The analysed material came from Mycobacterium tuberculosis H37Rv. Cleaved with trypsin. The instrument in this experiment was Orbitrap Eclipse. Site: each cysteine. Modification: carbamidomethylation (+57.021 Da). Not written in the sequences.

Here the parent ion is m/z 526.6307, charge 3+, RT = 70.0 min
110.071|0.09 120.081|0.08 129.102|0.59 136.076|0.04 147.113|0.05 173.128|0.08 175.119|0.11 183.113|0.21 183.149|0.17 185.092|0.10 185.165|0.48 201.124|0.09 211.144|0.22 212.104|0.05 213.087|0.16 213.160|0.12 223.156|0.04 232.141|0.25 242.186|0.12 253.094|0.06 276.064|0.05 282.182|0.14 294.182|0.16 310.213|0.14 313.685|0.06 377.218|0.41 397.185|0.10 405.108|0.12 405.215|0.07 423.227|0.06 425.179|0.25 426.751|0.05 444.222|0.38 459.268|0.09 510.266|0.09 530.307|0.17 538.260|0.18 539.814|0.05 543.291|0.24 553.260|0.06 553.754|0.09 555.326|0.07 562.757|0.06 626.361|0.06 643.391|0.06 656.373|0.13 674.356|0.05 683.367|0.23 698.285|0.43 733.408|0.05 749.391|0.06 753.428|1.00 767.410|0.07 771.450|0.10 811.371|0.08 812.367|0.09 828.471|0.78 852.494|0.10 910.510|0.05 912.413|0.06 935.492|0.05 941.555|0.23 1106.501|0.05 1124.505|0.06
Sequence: LVTADHIGGALAANVR
ID confidence: 99%
Modified residues: none
Elemental formula: C68H116N22O21
Calculated mass: 1576.8685 Da
Mass error: +1.1 ppm
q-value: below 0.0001
Protein match: 8-oxo-(d)GTP phosphatase (mutT1, P9WIY3)
Species: Mycobacterium tuberculosis
Explained peaks: imm(H) (110.071); y1 (175.119); a2 (185.165); b2 (213.160); y6-NH3^2+ (313.685); internal TADH (425.179); y4 (459.268); y5 (530.307); y11^2+ (539.814); y6-NH3 (626.361); y6 (643.391); y14-H2O^2+ (674.356); y14^2+ (683.367); y8 (771.450); y9 (828.471); b10 (935.492); y10 (941.555)
Probable second peptide in the scan: VTVPLVPDGR [z=2] - b2 (201.124); y2 (232.141); y4 (444.222); y5 (543.291); y6 (656.373); y7 (753.428); y8 (852.494)